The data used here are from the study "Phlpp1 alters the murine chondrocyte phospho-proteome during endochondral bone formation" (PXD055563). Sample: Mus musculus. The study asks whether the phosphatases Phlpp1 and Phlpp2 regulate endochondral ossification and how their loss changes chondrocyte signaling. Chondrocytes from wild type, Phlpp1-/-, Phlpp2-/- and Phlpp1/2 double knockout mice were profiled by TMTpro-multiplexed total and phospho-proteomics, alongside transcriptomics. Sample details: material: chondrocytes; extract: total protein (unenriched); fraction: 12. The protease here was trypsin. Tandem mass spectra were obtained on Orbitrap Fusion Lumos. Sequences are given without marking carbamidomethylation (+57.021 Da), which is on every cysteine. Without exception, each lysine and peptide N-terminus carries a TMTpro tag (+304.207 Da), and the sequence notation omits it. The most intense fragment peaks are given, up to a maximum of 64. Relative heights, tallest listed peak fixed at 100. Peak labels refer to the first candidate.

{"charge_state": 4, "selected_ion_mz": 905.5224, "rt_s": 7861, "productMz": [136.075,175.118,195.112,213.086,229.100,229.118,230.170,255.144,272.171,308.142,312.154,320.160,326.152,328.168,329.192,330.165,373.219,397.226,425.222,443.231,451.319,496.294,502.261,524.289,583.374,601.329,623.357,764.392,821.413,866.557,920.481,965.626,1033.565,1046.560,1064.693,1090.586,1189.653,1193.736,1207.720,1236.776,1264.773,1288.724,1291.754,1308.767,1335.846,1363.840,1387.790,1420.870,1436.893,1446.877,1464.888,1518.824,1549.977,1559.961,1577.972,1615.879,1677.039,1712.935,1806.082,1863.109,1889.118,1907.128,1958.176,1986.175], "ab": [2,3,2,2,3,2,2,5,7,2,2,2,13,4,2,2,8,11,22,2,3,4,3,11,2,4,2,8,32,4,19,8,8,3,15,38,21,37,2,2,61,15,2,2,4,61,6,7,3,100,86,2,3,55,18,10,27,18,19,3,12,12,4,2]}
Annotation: 136.075: immonium Y; 175.118: y_1; 195.112: int(PP); 229.100: int(PM); 229.118: int(EV); 255.144: y_2-NH3; 272.171: y_2; 312.154: int(VET-H2O); 320.160: int(VGY); 326.152: int(PPM); 328.168: int(PMV); 330.165: int(VET); 373.219: y_3; 425.222: int(PPMV); 502.261: y_4; 524.289: int(PPMVV); 601.329: y_5; 623.357: int(PPMVVV); 764.392: y_6; 821.413: y_7; 866.557: b_2; 920.481: y_8; 965.626: b_3; 1033.565: y_9; 1064.693: b_4; 1090.586: y_10; 1189.653: y_11; 1193.736: b_5; 1236.776: a_6; 1264.773: b_6; 1288.724: y_12; 1335.846: a_7; 1363.840: b_7; 1387.790: y_13; 1436.893: a_8; 1446.877: b_8-H2O; 1464.888: b_8; 1518.824: y_14; 1549.977: a_9; 1559.961: b_9-H2O; 1577.972: b_9; 1615.879: y_15; 1677.039: b_10; 1712.935: y_16; 1806.082: b_11; 1889.118: b_12-H2O; 1907.128: b_12; 1986.175: b_13-H2O
Potential peptides: {"KEVVEAVTIVETPPMVVVGIVGYVETPR": 0.99}
Modified residues: only the fixed ones; Chemical formula: C153[13C]14H278N34[15N]4O47S; Theoretical neutral mass: 3618.0603 Da; Precursor error: +0.0 ppm; Explained intensity: 94%; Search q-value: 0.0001; Protein's organism: Mus musculus